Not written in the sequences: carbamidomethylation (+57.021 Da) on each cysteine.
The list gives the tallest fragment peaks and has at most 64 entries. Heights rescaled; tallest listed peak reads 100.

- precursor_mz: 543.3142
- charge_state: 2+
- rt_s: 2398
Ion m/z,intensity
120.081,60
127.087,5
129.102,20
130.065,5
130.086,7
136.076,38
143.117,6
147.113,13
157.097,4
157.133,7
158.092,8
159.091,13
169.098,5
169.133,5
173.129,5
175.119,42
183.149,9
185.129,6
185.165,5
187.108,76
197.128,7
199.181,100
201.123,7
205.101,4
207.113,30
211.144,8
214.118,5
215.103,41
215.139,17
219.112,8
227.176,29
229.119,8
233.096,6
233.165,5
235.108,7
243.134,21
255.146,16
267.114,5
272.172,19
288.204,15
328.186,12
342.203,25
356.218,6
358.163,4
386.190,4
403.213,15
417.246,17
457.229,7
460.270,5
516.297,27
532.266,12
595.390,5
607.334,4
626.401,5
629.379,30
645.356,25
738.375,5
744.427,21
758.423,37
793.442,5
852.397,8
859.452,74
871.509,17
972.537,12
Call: LLDVLDELR [secure]
Precursor error: +0.9 ppm | Share of listed intensity explained: 36% | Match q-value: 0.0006 | Neutral mass: 1084.614 Da | Order taken from the database: L5-D6
Assigned peaks: 199.181 a2; 859.452 y7; 175.119 y1; 227.176 b2; 645.356 y5; 342.203 b3; 744.427 y6; 417.246 y3; 288.204 y2; 972.537 y8; 328.186 internal LDV; 158.092 y1-NH3; 457.229 internal VLDE; 358.163 internal LDE

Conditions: Proteins were cut into peptides with trypsin. MS instrument: Q Exactive HF | fragmentation: HCD.